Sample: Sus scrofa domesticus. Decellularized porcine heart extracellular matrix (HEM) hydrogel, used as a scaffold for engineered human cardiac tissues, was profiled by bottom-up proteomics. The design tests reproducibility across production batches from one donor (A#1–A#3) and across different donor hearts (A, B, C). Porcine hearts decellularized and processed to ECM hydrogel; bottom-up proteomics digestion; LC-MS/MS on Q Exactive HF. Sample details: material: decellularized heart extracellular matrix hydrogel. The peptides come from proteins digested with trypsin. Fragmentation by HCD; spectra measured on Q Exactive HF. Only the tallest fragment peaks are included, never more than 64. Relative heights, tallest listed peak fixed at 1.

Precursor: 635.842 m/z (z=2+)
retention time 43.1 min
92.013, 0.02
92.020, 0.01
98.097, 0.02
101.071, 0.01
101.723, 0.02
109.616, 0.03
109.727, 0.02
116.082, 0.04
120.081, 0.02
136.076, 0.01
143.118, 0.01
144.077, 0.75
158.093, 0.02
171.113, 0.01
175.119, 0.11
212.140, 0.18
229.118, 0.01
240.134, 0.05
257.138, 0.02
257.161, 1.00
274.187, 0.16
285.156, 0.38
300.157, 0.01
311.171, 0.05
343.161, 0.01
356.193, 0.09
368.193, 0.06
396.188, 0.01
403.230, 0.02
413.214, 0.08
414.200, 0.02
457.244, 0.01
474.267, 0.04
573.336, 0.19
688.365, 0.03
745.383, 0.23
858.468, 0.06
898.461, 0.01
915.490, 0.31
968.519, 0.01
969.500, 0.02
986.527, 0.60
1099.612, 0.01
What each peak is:
- imm(Q), 101.071
- y1-NH3, 158.093
- y1, 175.119
- a2, 257.161
- b2, 285.156
- b3, 356.193
- y9-NH3, 898.461
- y9, 915.490
- y10-NH3, 969.500
- y10, 986.527
Putative IDs:
1. (+57.02)-VQADGAGRRGAR	0.30
2. another sequence or form	0.70